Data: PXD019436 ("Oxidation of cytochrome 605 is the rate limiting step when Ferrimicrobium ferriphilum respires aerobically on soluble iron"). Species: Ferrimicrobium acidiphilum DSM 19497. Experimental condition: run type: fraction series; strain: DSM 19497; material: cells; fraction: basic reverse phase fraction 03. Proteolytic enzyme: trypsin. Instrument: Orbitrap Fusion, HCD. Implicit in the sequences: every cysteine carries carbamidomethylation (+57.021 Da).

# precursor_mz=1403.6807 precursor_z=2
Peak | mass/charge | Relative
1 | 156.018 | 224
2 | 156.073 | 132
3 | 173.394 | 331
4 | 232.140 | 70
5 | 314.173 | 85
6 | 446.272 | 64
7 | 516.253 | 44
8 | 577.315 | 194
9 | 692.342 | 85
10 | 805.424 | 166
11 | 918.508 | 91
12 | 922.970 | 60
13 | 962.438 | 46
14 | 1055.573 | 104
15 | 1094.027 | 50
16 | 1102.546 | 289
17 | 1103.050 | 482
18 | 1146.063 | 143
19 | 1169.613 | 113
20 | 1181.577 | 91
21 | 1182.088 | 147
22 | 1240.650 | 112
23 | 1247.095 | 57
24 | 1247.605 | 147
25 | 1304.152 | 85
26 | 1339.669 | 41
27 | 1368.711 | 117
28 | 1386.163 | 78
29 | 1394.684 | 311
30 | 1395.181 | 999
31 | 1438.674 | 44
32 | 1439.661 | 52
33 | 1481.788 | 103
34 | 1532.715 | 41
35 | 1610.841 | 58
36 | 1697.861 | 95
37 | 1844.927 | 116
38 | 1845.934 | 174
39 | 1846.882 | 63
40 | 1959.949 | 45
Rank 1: EALMASPFDFSELQANHILDMTLGR
Certainty: very high
Lower-ranked matches: none close
Elemental formula: C123H192N32O39S2
Calculated monoisotopic mass: 2805.3466 Da
Mass error: +0.1 ppm
Share of listed intensity explained: 82%
Bonds covered: 19 of 24
Source protein: DNA topoisomerase (ATP-hydrolyzing) (gyrA, A0A0D8FTI6)
Residues: 412-436
Protein's organism: Ferrimicrobium acidiphilum
Order taken from the database: E1-L3, P7-F8, T22-L23, G24-R25
Labelled peaks: y2 at 232.140, b3 at 314.173, y4 at 446.272, b5 at 516.253, y5 at 577.315, y6 at 692.342, y7 at 805.424, y8 at 918.508, y16++ at 922.970, b9 at 962.438, y9 at 1055.573, y19-NH3++ at 1094.027, y19++ at 1102.546, y19++ M+1 at 1103.050, y20++ at 1146.063, y10 at 1169.613, y21++ at 1181.577, y21++ M+1 at 1182.088, y11 at 1240.650, y22++ at 1247.095, y22++ M+1 at 1247.605, y12 at 1368.711, precursor-H2O++ at 1394.684, precursor-NH3++ at 1395.181, b13 at 1438.674, y13 at 1481.788, y14 at 1610.841, y15 at 1697.861, y16 at 1844.927, y16 M+1 at 1845.934, y17 at 1959.949